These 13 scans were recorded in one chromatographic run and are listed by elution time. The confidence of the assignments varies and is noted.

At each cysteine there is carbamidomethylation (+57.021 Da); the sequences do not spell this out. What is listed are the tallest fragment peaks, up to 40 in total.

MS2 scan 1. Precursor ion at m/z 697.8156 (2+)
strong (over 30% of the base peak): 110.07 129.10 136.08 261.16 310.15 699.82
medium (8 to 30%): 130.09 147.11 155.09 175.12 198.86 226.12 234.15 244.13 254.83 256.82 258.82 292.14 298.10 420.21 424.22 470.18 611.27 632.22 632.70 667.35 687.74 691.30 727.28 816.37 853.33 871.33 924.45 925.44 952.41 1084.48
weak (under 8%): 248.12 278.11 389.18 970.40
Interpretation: TAHCAADGSVYNK picked at isotope +1, probability 99%
Modifications: only the fixed ones
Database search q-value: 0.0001
Assigned peaks: y1 +K = 147.11, y2 +N = 261.16, y3 +Y = 424.22, y6 +GSV = 667.35, y9 +AAD = 924.45, y10 +C = 1084.48, y11^2+ +H = 611.27, b3 +TAH = 310.15, b4 +C = 470.18, b7 +AAD = 727.28, y1-H2O = 129.10, y1-NH3 = 130.09, y2-NH3 = 244.13, b3-H2O = 292.14, b9-H2O = 853.33, b10-H2O = 952.41, internal YN = 278.11, internal HC = 298.10, Imm-H = 110.07, Imm-Y = 136.08

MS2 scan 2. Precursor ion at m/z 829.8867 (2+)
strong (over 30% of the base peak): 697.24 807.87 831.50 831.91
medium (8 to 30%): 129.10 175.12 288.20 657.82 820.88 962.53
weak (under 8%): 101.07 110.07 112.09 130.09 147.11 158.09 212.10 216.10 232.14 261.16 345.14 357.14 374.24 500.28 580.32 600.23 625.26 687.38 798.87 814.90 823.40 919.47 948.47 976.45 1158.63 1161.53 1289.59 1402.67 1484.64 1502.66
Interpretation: TNESAGDGTTSATVLGR plus a sodium ion in place of a proton (+21.982 Da), site not determined, probability 40%
Assigned peaks: y1 +R = 175.12, y2 +G = 232.14, y10 = 962.53, y14^2+ = 657.82, b2 +TN = 216.10, b3 +E = 345.14, b7 = 697.24, b16 = 1484.64, y1-NH3 = 158.09, precursor-H2O^2+ = 820.88, Imm-R-NH3 = 112.09

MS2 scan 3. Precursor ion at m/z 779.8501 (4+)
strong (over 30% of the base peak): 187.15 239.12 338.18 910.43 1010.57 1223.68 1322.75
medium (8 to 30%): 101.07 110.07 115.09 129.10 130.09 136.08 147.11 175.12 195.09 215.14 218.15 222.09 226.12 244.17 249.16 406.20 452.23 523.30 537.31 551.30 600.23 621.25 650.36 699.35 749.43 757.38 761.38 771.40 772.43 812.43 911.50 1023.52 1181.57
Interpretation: TIPQGDSDIDGN[Deamidated]GHGTHCAGTIGSNDYGVAK picked at isotope +1, probability 55%
Assigned peaks: y1 +K = 147.11, y2 +A = 218.15, y5 +YGV = 537.31, y9 = 910.43, y10 +I = 1023.52, b2 +TI = 215.14, y1-H2O = 129.10, y1-NH3 = 130.09, a2 = 187.15, internal PQGDSD = 600.23, Imm-Q = 101.07, Imm-H = 110.07, Imm-Y = 136.08

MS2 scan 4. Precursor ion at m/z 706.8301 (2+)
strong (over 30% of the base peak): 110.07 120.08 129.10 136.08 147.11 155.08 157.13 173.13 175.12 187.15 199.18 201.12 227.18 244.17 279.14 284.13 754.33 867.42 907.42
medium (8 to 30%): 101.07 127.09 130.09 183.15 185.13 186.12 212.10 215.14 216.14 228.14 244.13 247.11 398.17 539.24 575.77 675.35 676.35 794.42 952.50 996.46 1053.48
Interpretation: FGGPGELSQGFCR picked at isotope +1, probability 99%
Modifications: only the fixed ones
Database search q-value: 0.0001
Assigned peaks: y1 +R = 175.12, y4 +GFC = 539.24, y6 +SQ = 754.33, y7 +L = 867.42, y8 +E = 996.46, y9 +G = 1053.48, y10^2+ +P = 575.77, internal GGP = 212.10, internal PGE = 284.13, Imm-Q = 101.07, Imm-F = 120.08

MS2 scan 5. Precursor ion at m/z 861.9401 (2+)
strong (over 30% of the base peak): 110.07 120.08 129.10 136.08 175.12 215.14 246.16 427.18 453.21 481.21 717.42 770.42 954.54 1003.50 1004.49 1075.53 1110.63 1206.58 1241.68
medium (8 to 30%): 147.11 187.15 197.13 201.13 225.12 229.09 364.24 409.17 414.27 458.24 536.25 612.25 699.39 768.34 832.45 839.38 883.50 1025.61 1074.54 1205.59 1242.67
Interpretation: IDDHMGVALAGLAPDAR picked at isotope +1, probability 99%
Modifications: none
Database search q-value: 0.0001
Assigned peaks: y1 +R = 175.12, y2 +A = 246.16, y4 +PD = 458.24, y7 +GLA = 699.39, y8 +A = 770.42, y9 +L = 883.50, y10 +A = 954.54, y12 +GV = 1110.63, y13 +M = 1241.68, b4 = 481.21, b5 +M = 612.25, b7 +GV = 768.34, b8 +A = 839.38, a2 = 201.13, a4 = 453.21, Imm-H = 110.07

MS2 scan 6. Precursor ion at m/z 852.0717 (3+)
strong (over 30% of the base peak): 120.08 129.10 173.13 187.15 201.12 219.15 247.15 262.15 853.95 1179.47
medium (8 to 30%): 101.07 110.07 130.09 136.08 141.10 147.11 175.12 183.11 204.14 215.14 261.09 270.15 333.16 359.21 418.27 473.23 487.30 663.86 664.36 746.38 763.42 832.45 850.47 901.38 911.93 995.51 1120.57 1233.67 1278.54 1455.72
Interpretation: VTSADTGVIFGNIVYDGQHSDDSR picked at isotope +1, probability 90%
Modifications: none
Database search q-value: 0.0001
Assigned peaks: y1 +R = 175.12, y2 +S = 262.15, y8 = 901.38, y10 +YD = 1179.47, y11 +V = 1278.54, y16^2+ = 911.93, b2 +VT = 201.12, b2-H2O = 183.11, b3-H2O = 270.15, a2 = 173.13, Imm-Q = 101.07, Imm-H = 110.07, Imm-F = 120.08, Imm-Y = 136.08

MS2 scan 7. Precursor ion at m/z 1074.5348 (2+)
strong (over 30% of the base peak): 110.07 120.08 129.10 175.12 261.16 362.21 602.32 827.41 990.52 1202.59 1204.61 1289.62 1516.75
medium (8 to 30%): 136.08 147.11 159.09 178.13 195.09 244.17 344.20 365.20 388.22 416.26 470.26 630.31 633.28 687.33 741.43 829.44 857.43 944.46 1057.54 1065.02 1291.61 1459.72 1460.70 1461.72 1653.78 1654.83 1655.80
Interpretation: IFTMHGGLSPDLNSMEQIR picked at isotope +2, probability 99%
Modifications: none
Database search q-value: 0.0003
Assigned peaks: y1 +R = 175.12, y3 +QI = 416.26, y8 = 990.52, y10 +PD = 1202.59, y11 +S = 1289.62, y13 +GL = 1459.72, y14 +G = 1516.75, y15 +H = 1653.78, y15^2+ = 827.41, b2 +IF = 261.16, b3 +T = 362.21, b5 +MH = 630.31, b6 +G = 687.33, b8 +GL = 857.43, b9 +S = 944.46, b3-H2O = 344.20, a5 = 602.32, a8 = 829.44, precursor-NH3^2+ = 1065.02, internal HG = 195.09, internal HGGL = 365.20, Imm-H = 110.07, Imm-F = 120.08

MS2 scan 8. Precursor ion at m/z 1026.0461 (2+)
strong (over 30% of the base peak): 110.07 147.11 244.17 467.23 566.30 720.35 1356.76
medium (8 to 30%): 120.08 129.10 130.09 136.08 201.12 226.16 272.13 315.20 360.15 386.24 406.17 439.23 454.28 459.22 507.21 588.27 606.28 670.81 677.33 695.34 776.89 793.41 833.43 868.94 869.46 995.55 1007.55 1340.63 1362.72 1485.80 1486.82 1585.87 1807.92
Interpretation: DLTHVEPPSNIDVILAAPK and a sodium ion in place of a proton (+21.982 Da), position not fixed by the fragments, probability 90%
Assigned peaks: y1 +K = 147.11, y2 +P = 244.17, y3 +A = 315.20, y4 +A = 386.24, y13 = 1356.76, y14 +E = 1485.80, b4 = 467.23, b5 +V = 566.30, b6 +E = 695.34, b12 = 1340.63, b12^2+ = 670.81, b13^2+ +V = 720.35, b14^2+ +I = 776.89, b15^2+ +L = 833.43, b16^2+ +A = 868.94, b17 +A = 1807.92, y1-H2O = 129.10, y1-NH3 = 130.09, y2-H2O = 226.16, b6-H2O = 677.33, a2 = 201.12, a4 = 439.23, Imm-H = 110.07

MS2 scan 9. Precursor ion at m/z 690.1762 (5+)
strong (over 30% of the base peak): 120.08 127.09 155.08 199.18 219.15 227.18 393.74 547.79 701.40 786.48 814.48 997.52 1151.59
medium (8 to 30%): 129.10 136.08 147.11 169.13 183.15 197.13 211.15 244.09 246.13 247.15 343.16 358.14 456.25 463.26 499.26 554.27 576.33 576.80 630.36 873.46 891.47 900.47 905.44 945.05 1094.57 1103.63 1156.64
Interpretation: FVSEVAGTNPVNENVPVVGGHSGVTIVPLLSQTK picked at isotope +1, probability 55%
Assigned peaks: y1 +K = 147.11, y4 +SQT = 463.26, y5 +L = 576.33, y7 +PL = 786.48, y7^2+ = 393.74, y19^2+ = 945.05, y19^3+ = 630.36, y21^3+ +NV = 701.40, b2 +FV = 247.15, b9 = 905.44, y1-H2O = 129.10, a2 = 219.15, internal VNE = 343.16, internal NEN = 358.14, Imm-F = 120.08

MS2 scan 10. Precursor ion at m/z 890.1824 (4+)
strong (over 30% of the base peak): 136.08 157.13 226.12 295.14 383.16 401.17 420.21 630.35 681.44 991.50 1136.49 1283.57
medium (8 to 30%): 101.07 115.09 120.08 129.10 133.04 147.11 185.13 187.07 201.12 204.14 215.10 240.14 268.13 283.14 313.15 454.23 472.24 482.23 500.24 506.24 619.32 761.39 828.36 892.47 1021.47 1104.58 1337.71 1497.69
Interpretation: AIGDCGFEHPSEVQQVCIPQSILGTDVLCQAK picked at isotope +1, probability 60%
Assigned peaks: y1 +K = 147.11, y4 +CQA = 506.24, y5 +L = 619.32, y9 = 991.50, y10 +L = 1104.58, b2 +AI = 185.13, b15^2+ = 828.36, y1-H2O = 129.10, y2-NH3 = 201.12, a2 = 157.13, internal PQS-H2O = 295.14, internal PQS = 313.15, Imm-Q = 101.07, Imm-F = 120.08, Imm-C(cam) = 133.04

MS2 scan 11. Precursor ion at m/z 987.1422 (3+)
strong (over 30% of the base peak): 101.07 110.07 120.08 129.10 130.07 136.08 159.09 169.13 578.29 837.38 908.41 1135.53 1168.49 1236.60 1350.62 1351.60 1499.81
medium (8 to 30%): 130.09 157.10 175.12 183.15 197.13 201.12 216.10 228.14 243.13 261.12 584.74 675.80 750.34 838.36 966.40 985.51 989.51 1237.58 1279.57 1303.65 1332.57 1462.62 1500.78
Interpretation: EDHPDMLQLEAAWALTNIASGDSSQTR picked at isotope +3, probability 90%
Modifications: none
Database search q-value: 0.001
Assigned peaks: y1 +R = 175.12, y5 = 578.29, y7 +GD = 750.34, y8 +S = 837.38, y9 +A = 908.41, y11 +NI = 1135.53, y12 +T = 1236.60, b7 = 838.36, b8 +Q = 966.40, b11 +LEA = 1279.57, b12 +A = 1350.62, b12^2+ = 675.80, internal TN = 216.10, internal NI = 228.14, internal LE = 243.13, Imm-Q = 101.07, Imm-H = 110.07, Imm-W = 159.09

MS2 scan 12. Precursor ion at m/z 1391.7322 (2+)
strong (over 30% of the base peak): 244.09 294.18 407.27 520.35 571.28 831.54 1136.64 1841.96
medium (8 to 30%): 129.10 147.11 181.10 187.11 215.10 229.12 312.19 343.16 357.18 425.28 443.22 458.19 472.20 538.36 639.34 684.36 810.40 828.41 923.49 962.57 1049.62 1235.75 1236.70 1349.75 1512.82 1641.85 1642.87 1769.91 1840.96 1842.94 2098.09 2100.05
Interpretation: IDVDQLGSLAQEYNVSSMPTLILFK picked at isotope +1, probability 99%
Modifications: none
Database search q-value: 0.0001
Assigned peaks: y1 +K = 147.11, y2 +F = 294.18, y3 +L = 407.27, y4 +I = 520.35, y7 +PTL = 831.54, y8 +M = 962.57, y9 +S = 1049.62, y10 +S = 1136.64, y12 +NV = 1349.75, y13 +Y = 1512.82, y14 +E = 1641.85, y15 +Q = 1769.91, y16 +A = 1840.96, y19 +GSL = 2098.09, b2 +ID = 229.12, b4 +VD = 443.22, b5 +Q = 571.28, b6 +L = 684.36, b8 +GS = 828.41, y1-H2O = 129.10, b8-H2O = 810.40, b9-H2O = 923.49, internal VS = 187.11, internal DV = 215.10, internal DQ = 244.09, internal PTL = 312.19, internal VDQ = 343.16, internal DQL = 357.18, internal PTLI = 425.28, internal DVDQ = 458.19, internal PTLIL = 538.36, y16 M+1 = 1841.96

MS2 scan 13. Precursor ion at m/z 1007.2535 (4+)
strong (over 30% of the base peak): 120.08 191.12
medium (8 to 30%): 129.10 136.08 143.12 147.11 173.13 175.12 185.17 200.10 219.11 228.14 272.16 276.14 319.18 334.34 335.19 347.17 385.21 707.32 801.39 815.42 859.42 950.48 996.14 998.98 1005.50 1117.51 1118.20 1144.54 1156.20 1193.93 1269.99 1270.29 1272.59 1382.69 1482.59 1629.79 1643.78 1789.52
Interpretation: FAGAVLDGLAGEKDVIECTFVDSPLFKDEGVDFFSTK picked at isotope +2, probability 60%
Assigned peaks: y1 +K = 147.11, y3 +ST = 335.19, y10 = 1144.54, y14 = 1629.79, y14^2+ = 815.42, b2 +FA = 219.11, b3 +G = 276.14, b4 +A = 347.17, y1-H2O = 129.10, a2 = 191.12, a4 = 319.18, internal AGA = 200.10, internal GAV = 228.14, internal VLDG = 385.21, Imm-F = 120.08

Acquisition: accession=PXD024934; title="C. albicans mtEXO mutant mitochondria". The specimen is from Candida albicans. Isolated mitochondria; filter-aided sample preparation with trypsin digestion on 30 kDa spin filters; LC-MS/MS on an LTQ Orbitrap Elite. Conditions of this sample: material: isolated mitochondria; extract: FASP trypsin digest. The protease used was trypsin. Run on LTQ Orbitrap Elite, fragmented with HCD.